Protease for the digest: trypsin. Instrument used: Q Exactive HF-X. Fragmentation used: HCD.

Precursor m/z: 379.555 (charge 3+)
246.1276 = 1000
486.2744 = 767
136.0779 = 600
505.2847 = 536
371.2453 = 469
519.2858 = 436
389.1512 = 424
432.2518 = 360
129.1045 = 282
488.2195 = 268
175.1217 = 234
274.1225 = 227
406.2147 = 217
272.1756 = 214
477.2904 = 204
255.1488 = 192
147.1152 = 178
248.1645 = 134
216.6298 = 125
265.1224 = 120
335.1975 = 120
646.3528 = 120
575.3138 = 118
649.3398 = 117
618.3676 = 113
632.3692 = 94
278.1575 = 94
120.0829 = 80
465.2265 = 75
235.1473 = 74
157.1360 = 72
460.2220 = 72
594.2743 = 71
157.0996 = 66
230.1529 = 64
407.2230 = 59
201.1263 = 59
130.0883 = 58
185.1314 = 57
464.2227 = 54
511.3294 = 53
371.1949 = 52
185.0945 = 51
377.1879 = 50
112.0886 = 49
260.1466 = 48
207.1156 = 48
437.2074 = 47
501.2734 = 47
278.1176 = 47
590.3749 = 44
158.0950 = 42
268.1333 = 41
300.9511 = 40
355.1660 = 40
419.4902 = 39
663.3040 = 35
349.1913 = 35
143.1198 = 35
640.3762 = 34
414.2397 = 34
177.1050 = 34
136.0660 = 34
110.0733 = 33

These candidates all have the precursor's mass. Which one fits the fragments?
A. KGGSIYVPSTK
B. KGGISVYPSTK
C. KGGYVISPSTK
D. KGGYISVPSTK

C - KGGYVISPSTK. b and y ions matched: 5 for A, 5 for B, 11 for C and 8 for D.

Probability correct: 0.99
What each peak is:
- y1+, 147.1152
- y2+, 248.1645
- y3+, 335.1975
- y4+, 432.2518
- y4++, 216.6298
- y5+, 519.2858
- y5++, 260.1466
- y6+, 632.3692
- b4+, 406.2147
- b5+, 505.2847
- b6+, 618.3676
- y1-H2O+, 129.1045
- y1-NH3+, 130.0883
- y2-H2O+, 230.1529
- y4-H2O+, 414.2397
- y5-H2O+, 501.2734
- a5+, 477.2904
- a6+, 590.3749
- int. GGY, 278.1176
- int. GGYV, 377.1879
- Imm-Y, 136.0779